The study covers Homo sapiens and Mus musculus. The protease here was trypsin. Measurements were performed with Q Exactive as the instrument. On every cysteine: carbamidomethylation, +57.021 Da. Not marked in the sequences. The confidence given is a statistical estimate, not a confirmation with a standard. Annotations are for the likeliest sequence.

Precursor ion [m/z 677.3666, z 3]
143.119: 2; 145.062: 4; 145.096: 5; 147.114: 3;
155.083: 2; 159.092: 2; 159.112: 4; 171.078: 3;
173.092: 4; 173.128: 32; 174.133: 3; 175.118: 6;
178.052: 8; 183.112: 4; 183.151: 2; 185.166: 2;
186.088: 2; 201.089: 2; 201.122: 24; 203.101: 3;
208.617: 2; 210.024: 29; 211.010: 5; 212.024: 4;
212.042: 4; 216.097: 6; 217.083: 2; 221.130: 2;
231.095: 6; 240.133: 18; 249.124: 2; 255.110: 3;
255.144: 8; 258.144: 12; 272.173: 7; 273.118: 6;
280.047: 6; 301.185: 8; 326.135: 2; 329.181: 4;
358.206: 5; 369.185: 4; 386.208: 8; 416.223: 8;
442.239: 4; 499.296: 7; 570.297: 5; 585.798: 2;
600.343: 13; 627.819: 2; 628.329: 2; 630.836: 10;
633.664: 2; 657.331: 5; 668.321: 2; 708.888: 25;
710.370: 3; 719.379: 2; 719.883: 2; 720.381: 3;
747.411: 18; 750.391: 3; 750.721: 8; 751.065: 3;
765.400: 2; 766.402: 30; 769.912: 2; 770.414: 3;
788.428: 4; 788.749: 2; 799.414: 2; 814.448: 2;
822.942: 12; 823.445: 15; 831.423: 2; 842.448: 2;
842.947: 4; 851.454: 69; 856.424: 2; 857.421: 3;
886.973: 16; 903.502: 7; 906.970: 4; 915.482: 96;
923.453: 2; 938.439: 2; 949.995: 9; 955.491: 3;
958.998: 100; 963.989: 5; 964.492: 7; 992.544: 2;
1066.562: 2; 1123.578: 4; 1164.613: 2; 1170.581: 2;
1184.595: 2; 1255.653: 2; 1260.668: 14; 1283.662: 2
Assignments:
- a2, 173.128
- y1, 175.118
- b2-H2O, 183.112
- internal-GAG, 186.088
- b2, 201.122
- internal-SGA, 216.097
- b3-H2O, 240.133
- internal-FT, 249.124
- y2-NH3, 255.144
- b3, 258.144
- y2, 272.173
- internal-SGAG, 273.118
- a4, 301.185
- b4, 329.181
- y3-NH3, 369.185
- internal-GIDR, 442.239
- y5, 600.343
- y11^2, 630.836
- y12^2, 708.888
- y6, 747.411
- b15^2, 766.402
- b8, 770.414
- b16^2, 822.942
- b16^2 iso1, 823.445
- y15-H2O^2, 842.448
- y15-NH3^2, 842.947
- y15^2, 851.454
- y16^2, 886.973
- y8, 903.502
- y17-NH3^2, 906.970
- y17^2, 915.482
- y18-H2O^2, 949.995
- y18^2, 958.998
- y9, 1066.562
- b12, 1184.595
- y11, 1260.668
- b13, 1283.662
Best hit: ISGAGIDRPPYGVFTINPR [99%]
Modifications: none | Mass error: +1.7 ppm | Explained intensity: 72% | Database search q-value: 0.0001 | Species: Mus musculus | Neutral mass: 2029.078 Da